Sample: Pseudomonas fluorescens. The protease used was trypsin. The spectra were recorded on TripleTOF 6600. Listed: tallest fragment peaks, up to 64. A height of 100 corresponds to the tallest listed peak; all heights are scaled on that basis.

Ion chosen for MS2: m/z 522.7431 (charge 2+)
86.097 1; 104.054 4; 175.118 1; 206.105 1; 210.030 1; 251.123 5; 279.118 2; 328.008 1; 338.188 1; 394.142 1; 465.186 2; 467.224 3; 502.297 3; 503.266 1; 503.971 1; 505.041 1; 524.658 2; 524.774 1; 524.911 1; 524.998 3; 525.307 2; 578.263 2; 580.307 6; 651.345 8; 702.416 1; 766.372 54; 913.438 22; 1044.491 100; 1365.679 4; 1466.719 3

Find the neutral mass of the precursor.
Taking the proton mass 1.00728 off the m/z and then multiplying by 2 gives 1043.472 Da.

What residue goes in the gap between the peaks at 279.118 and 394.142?
Delta = 115.024; match: aspartate (D) (residue mass 115.027).

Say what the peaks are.
175.118 -> y1 | 467.224 -> y3 | 580.307 -> y4 | 651.345 -> y5 | 766.372 -> y6 | 913.438 -> y7 | 279.118 -> b2 | 394.142 -> b3 | 578.263 -> b5 | 251.123 -> a2 | 86.097 -> Imm-L/I | 104.054 -> Imm-M

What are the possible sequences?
{"MFDAIEYR": 0.99}

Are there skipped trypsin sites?
Zero missed sites.